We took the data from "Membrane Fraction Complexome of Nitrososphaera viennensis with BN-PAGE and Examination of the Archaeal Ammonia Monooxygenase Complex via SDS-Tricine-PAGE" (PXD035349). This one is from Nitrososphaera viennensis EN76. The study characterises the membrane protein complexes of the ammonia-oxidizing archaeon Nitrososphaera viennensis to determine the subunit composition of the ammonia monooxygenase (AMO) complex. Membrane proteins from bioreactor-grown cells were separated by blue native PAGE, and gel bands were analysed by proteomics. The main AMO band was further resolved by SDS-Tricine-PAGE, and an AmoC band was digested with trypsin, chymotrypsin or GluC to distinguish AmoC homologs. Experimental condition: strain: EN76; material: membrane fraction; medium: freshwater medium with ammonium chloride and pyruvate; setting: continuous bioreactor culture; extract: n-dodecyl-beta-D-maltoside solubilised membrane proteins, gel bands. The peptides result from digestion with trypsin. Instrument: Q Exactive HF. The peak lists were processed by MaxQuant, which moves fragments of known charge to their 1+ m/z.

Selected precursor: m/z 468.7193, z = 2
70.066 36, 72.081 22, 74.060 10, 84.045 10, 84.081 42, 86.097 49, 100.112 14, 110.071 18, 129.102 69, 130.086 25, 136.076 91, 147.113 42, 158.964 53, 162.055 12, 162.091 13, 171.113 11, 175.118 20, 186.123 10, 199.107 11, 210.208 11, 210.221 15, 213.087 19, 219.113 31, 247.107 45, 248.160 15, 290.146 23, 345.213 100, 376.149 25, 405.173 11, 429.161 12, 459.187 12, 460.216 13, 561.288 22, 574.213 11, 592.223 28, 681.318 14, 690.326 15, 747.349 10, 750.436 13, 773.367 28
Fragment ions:
imm P: 70.066
imm T: 74.060
imm E-H2O: 84.045
imm K-NH3: 84.081
y1-H2O: 129.102
y1-NH3: 130.086
imm Y: 136.076
y1: 147.113
a1: 162.091
internal PT-CO: 171.113
internal PT: 199.107
internal DP: 213.087
a2: 219.113
b2: 247.107
y2: 248.160
y3: 345.213
b3: 376.149
b4-H2O: 459.187
y5: 561.288
b5-H2O: 574.213
b5: 592.223
y6: 690.326
y7: 747.349
Peptide: [Delta:H(2)C(2)]-YGETDPTK
Confidence: 0.85
Competing matches: something unlisted 0.15
PTMs: an acetaldehyde adduct on the N-terminus; Mass error: +0.4 ppm; Intensity explained: 67%; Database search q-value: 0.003; Taxon: Nitrososphaera viennensis; Order not fixed by the main ion series: T4-D5